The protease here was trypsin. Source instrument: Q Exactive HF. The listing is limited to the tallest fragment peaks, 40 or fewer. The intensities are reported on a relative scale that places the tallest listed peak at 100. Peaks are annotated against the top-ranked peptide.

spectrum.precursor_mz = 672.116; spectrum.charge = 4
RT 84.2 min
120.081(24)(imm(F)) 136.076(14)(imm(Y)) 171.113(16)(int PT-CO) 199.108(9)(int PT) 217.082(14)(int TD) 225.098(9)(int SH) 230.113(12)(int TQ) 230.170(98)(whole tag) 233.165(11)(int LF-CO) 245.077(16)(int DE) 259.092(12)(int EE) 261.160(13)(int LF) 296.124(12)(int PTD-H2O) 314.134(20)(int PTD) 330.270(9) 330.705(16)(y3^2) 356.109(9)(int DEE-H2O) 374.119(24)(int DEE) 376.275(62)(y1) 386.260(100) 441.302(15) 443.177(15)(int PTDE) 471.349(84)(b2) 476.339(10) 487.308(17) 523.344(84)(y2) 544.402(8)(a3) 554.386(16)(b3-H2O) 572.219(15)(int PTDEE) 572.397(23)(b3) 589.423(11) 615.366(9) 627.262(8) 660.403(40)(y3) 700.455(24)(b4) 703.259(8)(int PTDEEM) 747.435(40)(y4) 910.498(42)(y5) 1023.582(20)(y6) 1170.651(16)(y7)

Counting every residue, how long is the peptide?
The peptide has 18 residues.

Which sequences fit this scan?
LK(tmt)TQPTDEEMLFIYSHFK(tmt)
Match probability: 0.99
Alternatives: none